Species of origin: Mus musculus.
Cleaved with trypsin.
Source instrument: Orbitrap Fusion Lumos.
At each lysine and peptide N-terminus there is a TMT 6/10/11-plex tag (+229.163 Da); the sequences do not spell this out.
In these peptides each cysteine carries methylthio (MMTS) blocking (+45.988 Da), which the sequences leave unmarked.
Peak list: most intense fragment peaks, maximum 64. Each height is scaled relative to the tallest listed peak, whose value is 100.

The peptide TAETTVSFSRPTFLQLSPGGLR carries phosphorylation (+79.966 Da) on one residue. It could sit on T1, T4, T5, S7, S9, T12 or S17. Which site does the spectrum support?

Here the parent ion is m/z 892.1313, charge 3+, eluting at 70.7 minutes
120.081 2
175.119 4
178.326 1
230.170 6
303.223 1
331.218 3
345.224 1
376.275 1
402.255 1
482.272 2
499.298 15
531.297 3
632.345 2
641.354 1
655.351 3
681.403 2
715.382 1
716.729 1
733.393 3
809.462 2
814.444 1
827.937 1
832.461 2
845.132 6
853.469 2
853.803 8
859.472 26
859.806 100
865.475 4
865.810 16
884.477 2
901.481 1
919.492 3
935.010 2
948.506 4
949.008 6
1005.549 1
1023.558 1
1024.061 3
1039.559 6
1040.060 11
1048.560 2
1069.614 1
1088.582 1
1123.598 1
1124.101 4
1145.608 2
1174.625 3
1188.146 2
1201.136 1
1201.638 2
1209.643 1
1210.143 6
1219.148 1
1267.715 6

The modification must be on S17, not on T12, to fit b13++ at 827.937, b14++ at 884.477 and b15++ at 948.506. Placement on S17 fits b10++ at 655.351, b14++ at 884.477 and b15++ at 948.506; placement on S9 does not. The modification must be on S17, not on S7, to fit b10++ at 655.351, b7 at 919.492 and b15++ at 948.506. The site is S17, that is, TAETTVSFSRPTFLQLS[+79.9663]PGGLR.

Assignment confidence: 0.99
Fragment assignments:
175.119: y1
345.224: y3
499.298: y5
331.218: b1
402.255: b2
531.297: b3
632.345: b4
733.393: b5
832.461: b6
919.492: b7
655.351: b10++
827.937: b13++
884.477: b14++
948.506: b15++
482.272: y5-NH3
681.403: y7-H3PO4
809.462: y8-H3PO4
1069.614: y10-H3PO4
1267.715: y12-H3PO4
1023.558: y19-H3PO4++
1123.598: y21-H3PO4++
715.382: b5-H2O
814.444: b6-H2O
901.481: b7-H2O
1048.560: b8-H2O
1039.559: b17-H3PO4++
1201.638: b21-H3PO4++
303.223: a1
859.472: parent-H3PO4+++
120.081: Imm-F
230.170: tag ion
949.008: b15++ isotope
1040.060: b17-H3PO4++ isotope